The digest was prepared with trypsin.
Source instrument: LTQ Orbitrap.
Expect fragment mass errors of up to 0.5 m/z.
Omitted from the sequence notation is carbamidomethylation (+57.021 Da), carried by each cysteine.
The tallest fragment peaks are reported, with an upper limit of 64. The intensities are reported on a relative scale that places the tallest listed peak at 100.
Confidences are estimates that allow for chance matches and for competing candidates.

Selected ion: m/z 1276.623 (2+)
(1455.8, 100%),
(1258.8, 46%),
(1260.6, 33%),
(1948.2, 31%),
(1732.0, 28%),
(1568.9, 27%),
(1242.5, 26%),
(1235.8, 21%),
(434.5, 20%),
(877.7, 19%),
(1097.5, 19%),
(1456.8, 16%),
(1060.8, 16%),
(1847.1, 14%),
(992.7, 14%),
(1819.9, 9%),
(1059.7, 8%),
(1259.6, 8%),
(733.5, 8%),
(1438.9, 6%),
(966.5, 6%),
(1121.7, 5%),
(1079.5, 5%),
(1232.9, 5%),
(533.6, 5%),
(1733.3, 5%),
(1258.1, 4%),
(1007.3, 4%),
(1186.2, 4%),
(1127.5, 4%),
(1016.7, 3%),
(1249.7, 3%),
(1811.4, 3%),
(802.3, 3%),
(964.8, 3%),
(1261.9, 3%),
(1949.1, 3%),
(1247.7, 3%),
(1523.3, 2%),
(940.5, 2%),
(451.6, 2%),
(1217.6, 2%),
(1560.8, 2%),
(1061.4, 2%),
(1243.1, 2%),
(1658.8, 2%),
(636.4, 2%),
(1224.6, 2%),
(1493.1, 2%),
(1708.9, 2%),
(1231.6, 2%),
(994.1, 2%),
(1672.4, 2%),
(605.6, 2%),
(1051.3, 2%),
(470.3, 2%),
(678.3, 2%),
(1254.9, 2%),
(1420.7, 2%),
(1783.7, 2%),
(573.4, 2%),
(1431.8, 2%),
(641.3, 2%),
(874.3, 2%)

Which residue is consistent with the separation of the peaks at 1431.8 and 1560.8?
The observed gap, 129.0, agrees with the residue mass of glutamate (E), 129.0.

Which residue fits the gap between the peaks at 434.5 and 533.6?
Observed difference: 99.1. Matching residue: valine (V). Residue mass: 99.1.

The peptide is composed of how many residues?
Number of residues: 24.

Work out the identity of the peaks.
y4 (434.5); y5 +V (533.6); y7 +SL (733.5); y9 +GS (877.7); y10 +D (992.7); y11 +E (1121.7); y12 +N (1235.8); y14 +YG (1455.8); y15 +I (1568.9); y16 +Y (1732.0); y17 +D (1847.1); y18 +T (1948.2); b6 (605.6); b10 (1097.5); b11 +Y (1260.6); b13 +GN (1431.8); b14 +E (1560.8); b17 +DGS (1819.9); y12-H2O (1217.6); y14-NH3 (1438.9); b9-H2O (966.5); b15-NH3 (1658.8); a11 (1232.9); y14 13C (1456.8); y18 13C (1949.1)

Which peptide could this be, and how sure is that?
FSSAVITDYIYGNEDGSSLVSSLK (0.99)

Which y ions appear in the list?
y4, y5, y7, y9, y10, y11, y12, y14, y15, y16, y17 and y18.

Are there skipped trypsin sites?
There are none.